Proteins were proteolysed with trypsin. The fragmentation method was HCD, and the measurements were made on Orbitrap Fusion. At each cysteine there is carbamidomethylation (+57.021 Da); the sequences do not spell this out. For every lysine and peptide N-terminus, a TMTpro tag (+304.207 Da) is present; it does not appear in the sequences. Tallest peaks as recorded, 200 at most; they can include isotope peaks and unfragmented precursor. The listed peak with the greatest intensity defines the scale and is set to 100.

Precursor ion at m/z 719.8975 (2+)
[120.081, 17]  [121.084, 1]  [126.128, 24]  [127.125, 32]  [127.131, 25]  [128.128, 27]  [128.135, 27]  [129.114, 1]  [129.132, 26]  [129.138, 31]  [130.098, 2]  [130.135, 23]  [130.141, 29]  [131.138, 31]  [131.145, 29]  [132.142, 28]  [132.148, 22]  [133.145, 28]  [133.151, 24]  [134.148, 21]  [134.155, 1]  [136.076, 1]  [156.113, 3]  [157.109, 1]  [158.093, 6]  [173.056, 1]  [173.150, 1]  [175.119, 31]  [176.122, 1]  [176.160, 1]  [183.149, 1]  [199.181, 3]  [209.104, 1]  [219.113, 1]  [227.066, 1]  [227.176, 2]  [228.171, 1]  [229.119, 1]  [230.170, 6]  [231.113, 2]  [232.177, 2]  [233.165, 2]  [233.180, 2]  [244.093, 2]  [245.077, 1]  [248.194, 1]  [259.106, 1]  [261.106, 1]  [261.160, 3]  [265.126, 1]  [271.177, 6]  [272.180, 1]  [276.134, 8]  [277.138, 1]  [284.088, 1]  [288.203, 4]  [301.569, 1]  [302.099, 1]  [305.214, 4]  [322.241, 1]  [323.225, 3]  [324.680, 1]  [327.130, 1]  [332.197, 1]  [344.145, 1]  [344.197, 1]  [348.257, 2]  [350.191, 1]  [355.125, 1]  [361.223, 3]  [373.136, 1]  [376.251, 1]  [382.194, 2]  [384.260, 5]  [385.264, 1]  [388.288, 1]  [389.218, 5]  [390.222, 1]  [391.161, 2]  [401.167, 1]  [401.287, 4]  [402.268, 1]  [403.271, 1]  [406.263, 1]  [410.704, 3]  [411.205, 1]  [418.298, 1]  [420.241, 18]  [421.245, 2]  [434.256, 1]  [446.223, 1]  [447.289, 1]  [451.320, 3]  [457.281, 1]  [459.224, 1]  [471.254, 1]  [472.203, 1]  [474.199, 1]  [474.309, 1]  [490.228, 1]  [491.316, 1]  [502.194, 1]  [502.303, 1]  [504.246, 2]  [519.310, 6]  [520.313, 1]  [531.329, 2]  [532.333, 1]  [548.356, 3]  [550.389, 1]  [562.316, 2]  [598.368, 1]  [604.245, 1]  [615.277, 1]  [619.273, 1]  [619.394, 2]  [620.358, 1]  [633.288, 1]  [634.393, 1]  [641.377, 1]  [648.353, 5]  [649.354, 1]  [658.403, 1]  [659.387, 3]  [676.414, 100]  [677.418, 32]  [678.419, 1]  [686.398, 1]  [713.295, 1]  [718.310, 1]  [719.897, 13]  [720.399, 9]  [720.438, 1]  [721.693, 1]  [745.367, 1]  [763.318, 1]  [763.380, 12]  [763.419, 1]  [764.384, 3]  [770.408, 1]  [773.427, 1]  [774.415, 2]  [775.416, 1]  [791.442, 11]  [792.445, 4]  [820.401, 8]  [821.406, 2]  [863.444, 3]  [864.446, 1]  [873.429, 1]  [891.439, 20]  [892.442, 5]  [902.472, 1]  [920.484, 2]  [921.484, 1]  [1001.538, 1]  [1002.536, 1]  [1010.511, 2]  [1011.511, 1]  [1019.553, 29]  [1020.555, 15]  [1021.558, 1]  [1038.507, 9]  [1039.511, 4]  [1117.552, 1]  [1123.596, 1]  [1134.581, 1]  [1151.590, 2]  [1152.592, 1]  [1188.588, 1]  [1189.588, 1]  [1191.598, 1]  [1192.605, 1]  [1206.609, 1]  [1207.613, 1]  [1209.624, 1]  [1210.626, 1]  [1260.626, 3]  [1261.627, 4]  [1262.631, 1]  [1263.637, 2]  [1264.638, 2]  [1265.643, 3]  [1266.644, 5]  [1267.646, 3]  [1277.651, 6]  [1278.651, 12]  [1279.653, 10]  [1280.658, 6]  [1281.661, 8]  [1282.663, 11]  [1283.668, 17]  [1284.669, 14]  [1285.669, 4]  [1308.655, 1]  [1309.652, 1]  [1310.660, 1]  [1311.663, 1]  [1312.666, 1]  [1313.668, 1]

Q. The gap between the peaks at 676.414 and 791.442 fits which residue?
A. Spacing 115.028 -> aspartate (D), residue mass 115.027.

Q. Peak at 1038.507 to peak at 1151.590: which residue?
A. The separation is 113.083, consistent with leucine or isoleucine (L/I) at residue mass 113.084.

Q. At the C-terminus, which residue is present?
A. The residue is arginine (R).

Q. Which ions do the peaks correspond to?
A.
immonium F	120.081
immonium F iso1	121.084
reporter	126.128
reporter	127.125
reporter	127.131
reporter	128.128
reporter	128.135
immonium R	129.114
reporter	129.132
reporter	129.138
reporter	130.135
reporter	130.141
reporter	131.138
reporter	131.145
reporter	132.142
reporter	132.148
reporter	133.145
reporter	133.151
reporter	134.148
reporter	134.155
y1-H2O	157.109
y1-NH3	158.093
int DG	173.056
y1	175.119
y1 iso1	176.122
int LL-CO	199.181
int AF	219.113
int ED-H2O	227.066
int LL	227.176
int VE	229.119
int FL-CO	233.165
int DGA	244.093
int ED	245.077
int FL	261.160
y2-NH3	271.177
y2-NH3 iso1	272.180
int GAF	276.134
int GAF iso1	277.138
int EDG-H2O	284.088
y2	288.203
int EDG	302.099
tag ion	305.214
int AFL	332.197
int VED	344.145
int EDGA	373.136
y3-NH3	384.260
y3-NH3 iso1	385.264
int GAFL	389.218
int GAFL iso1	390.222
int DGAF	391.161
int VEDG	401.167
y3	401.287
b1	420.241
b1 iso1	421.245
a2	491.316
b2	519.310
b2 iso1	520.313
y4-NH3	531.329
y4-NH3 iso1	532.333
y4	548.356
y5	619.394
a3	620.358
b3	648.353
b3 iso1	649.354
y6-NH3	659.387
y6	676.414
y6 iso1	677.418
y6 iso2	678.419
precursor^2+	719.897
precursor^2+ iso1	720.399
b4-H2O	745.367
b4	763.380
b4 iso1	764.384
y7-H2O	773.427
y7-NH3	774.415
y7-NH3 iso1	775.416
y7	791.442
y7 iso1	792.445
b5	820.401
b5 iso1	821.406
a6	863.444
a6 iso1	864.446
b6-H2O	873.429
b6	891.439
b6 iso1	892.442
y8-H2O	902.472
y8	920.484
y8 iso1	921.484
y9-H2O	1001.538
y9-H2O iso1	1002.536
a7	1010.511
a7 iso1	1011.511
y9	1019.553
y9 iso1	1020.555
y9 iso2	1021.558
b7	1038.507
b7 iso1	1039.511
a8	1123.596
b8	1151.590
b8 iso1	1152.592

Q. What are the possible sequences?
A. DVEDGAFLLR
Match confidence: 0.99
Other possibilities: nothing close

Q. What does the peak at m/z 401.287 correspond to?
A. m/z 401.287 is labelled y3, which refers to the last 3 residues (LLR), charge 1+.

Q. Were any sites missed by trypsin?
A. None were missed.

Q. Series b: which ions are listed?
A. b1, b2, b3, b4, b5, b6, b7 and b8.